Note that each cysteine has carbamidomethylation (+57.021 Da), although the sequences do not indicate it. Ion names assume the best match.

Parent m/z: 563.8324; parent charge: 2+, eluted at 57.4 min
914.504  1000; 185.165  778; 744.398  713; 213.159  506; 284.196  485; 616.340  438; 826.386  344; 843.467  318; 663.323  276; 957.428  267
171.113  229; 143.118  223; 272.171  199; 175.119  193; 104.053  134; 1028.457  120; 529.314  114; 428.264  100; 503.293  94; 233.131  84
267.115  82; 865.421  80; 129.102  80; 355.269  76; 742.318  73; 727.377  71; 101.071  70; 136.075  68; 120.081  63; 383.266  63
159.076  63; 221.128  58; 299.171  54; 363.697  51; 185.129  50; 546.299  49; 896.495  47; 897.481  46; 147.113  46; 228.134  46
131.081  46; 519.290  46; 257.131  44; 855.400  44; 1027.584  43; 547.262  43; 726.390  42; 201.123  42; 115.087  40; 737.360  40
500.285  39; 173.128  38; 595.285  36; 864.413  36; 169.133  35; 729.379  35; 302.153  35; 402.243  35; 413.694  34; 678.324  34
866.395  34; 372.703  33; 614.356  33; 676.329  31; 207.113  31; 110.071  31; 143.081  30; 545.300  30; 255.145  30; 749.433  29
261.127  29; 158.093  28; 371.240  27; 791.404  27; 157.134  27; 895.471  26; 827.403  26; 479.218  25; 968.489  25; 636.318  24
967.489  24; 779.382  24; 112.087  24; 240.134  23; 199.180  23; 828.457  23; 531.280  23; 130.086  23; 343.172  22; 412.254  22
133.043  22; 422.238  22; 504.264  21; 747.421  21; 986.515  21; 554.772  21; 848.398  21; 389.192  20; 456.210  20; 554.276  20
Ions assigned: 175.119 y1 +R, 272.171 y2 +P, 371.240 y3 +V, 428.264 y4 +G, 529.314 y5 +T, 616.340 y6 +S, 744.398 y7 +Q, 372.703 y7++, 843.467 y8 +V, 422.238 y8++, 914.504 y9 +A, 1027.584 y10 +I, 213.159 b2 +VI, 284.196 b3 +A, 383.266 b4 +V, 158.093 y1-NH3, 255.145 y2-NH3, 726.390 y7-H2O, 727.377 y7-NH3, 363.697 y7-H2O++, 896.495 y9-H2O, 897.481 y9-NH3, 185.165 a2, 355.269 a4, 131.081 internal TG-CO, 157.134 internal IA-CO, 159.076 internal TG, 185.129 internal IA, 228.134 internal VQ, 299.171 internal AVQ, 412.254 internal IAVQ, 101.071 immonium Q, 112.087 immonium R-NH3
Leading candidate: VIAVQSTGVPR
Certainty: 99%
PTMs: none
Molecular formula: C49H87N15O15
Mass error: -0.3 ppm
Explained intensity: 60%
Bond coverage: 10 of 10
Probably co-isolated: VAMYCTGGIR [z=2] - 171.113 b2, 302.153 b3, 402.243 y4, 503.293 y5, 663.323 y6, 826.386 y7, 957.428 y8, 1028.457 y9

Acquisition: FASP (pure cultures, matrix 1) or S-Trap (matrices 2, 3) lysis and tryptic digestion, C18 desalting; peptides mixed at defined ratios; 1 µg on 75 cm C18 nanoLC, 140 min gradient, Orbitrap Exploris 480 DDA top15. The proteins had been digested by trypsin. Mass spectrometer Orbitrap Exploris 480, fragmentation HCD.